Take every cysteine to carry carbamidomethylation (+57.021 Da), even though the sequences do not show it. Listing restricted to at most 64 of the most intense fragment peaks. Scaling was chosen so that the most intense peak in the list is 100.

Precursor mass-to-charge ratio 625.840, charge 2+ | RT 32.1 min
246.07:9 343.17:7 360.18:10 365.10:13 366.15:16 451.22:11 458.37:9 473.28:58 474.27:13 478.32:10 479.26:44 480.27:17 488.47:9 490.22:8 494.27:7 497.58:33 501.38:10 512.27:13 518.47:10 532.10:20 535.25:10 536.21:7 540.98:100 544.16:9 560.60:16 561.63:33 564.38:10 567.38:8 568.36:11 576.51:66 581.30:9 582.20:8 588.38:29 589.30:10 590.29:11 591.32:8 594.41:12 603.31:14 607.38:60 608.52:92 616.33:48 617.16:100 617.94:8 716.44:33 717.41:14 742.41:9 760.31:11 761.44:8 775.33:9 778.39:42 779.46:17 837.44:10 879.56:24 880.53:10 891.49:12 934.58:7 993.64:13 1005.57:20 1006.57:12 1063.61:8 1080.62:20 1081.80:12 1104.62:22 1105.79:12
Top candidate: VASNYKDINVK
Reliability: 99%
Mods: none; Calculated monoisotopic mass: 1249.6667 Da; Bond coverage: 10 of 10; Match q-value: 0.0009; Protein: Alpha,alpha-phosphotrehalase (HNR31_002610, A0A7W0C0L9); Residues: 442-452; Order not shown by the fragments: none
Peaks accounted for:
m/z 540.98: y9²⁺
m/z 617.16: p-H2O²⁺
m/z 576.51: y10²⁺
m/z 473.28: y4
m/z 778.39: b7
m/z 497.58: y8²⁺
m/z 716.44: y6
m/z 588.38: y5
m/z 879.56: y7
m/z 1104.62: b10
m/z 1005.57: b9
m/z 1080.62: y9
m/z 779.46: b7 iso1
m/z 717.41: y6 iso1
m/z 474.27: y4 iso1
m/z 993.64: y8
m/z 1006.57: b9 iso1
m/z 1105.79: b10 iso1
m/z 891.49: b8
m/z 1081.80: y9 iso1
m/z 760.31: b7-H2O
m/z 535.25: b5
m/z 589.30: y5 iso1
m/z 360.18: y3
m/z 880.53: y7 iso1
m/z 1063.61: y9-NH3
m/z 567.38: y10-H2O²⁺
m/z 343.17: y3-NH3
m/z 494.27: b9-H2O²⁺

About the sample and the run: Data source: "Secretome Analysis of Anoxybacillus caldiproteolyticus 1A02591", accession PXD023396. organism=Thermaerobacillus caldiproteolyticus. Sample conditions: strain: 1A02591; material: culture supernatant (secretome); medium: casein medium (0.3% casein, 0.2% yeast extract, artificial seawater, pH 7.5); time: 12 h growth at 55°C; extract: TCA/acetone precipitated proteins, trypsin digest; genome: JAEILW000000000. Digestion protease: trypsin. The instrument was LTQ Orbitrap Elite, and the fragmentation method was CID. Expect fragment mass errors of up to 0.5 m/z.